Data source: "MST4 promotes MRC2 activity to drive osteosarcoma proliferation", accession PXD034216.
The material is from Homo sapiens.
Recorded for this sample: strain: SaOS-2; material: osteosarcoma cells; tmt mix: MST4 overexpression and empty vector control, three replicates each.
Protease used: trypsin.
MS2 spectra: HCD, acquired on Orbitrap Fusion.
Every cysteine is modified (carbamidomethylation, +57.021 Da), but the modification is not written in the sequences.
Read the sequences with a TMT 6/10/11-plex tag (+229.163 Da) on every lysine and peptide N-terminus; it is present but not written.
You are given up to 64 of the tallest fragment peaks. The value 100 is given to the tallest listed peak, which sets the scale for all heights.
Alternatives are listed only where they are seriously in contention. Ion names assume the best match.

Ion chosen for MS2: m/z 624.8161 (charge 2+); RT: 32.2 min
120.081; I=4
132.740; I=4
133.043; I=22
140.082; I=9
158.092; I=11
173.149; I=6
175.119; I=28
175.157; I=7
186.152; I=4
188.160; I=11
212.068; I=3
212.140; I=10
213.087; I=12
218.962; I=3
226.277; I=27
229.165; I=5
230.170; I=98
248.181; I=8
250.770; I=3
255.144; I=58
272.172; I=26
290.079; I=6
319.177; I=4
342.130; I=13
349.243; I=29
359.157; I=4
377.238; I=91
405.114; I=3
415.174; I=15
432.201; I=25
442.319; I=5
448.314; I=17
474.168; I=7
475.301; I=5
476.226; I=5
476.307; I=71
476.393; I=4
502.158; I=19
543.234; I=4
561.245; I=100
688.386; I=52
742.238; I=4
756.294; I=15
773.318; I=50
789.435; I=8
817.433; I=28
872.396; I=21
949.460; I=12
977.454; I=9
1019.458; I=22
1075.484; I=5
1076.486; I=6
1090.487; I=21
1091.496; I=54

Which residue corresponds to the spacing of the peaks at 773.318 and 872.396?
A difference of 99.078 is observed; it matches valine (V), residue mass 99.068.

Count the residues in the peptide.
Length: 8 residues.

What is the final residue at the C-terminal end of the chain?
Arginine [R].

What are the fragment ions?
120.081 imm F
133.043 imm C(cam)
158.092 y1-NH3
175.119 y1
213.087 int. PD
230.170 whole tag
255.144 y2-NH3
272.172 y2
290.079 int. EC
342.130 int. PDE
349.243 a1
377.238 b1
415.174 y3-NH3
432.201 y3
448.314 a2
476.307 b2
502.158 int. PDEC
543.234 y4-H2O
561.245 y4
688.386 b4
756.294 y6-NH3
773.318 y6
789.435 a5
817.433 b5
872.396 y7
949.460 a6
977.454 b6

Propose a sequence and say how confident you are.
FVPDECPR
Conf.: 0.99
Lower-ranked matches: none close